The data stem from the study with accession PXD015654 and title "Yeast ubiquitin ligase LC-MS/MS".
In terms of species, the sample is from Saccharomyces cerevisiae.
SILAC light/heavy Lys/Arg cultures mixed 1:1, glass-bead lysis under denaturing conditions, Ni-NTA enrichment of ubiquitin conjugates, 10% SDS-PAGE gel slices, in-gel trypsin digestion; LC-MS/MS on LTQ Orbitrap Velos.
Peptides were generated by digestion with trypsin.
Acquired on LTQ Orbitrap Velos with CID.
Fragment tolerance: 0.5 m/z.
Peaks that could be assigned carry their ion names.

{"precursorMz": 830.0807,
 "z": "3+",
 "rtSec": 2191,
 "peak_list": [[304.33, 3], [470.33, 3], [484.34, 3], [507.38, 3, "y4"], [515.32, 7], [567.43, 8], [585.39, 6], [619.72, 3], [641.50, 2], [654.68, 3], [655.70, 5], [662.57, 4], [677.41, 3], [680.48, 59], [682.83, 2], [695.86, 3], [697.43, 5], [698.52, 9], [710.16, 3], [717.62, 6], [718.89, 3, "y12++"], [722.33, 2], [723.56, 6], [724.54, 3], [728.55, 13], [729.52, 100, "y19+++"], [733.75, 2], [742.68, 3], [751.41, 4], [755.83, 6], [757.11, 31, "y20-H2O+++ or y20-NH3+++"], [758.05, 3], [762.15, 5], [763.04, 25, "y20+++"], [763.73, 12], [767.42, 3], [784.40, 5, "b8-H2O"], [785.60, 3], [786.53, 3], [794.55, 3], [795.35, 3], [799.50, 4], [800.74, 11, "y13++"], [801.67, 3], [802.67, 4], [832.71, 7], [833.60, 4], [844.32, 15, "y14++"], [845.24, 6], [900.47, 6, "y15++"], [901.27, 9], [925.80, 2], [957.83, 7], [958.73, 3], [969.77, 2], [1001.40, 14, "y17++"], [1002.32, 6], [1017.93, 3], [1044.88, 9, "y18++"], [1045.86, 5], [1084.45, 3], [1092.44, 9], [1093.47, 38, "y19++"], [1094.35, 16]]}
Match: SDTPSSNLSYQAHMHPVEILQK[Label:13C(6)]
Conf.: 99%
Not ruled out: none in contention
Mods: a heavy SILAC label on K22; Molecular formula: C101[13C]6H168N30O36S; Calculated monoisotopic mass: 2487.2160 Da; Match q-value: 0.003; Protein: Probable serine/threonine-protein kinase RTK1 (RTK1, Q12100); Neutral mass: 2487.220 Da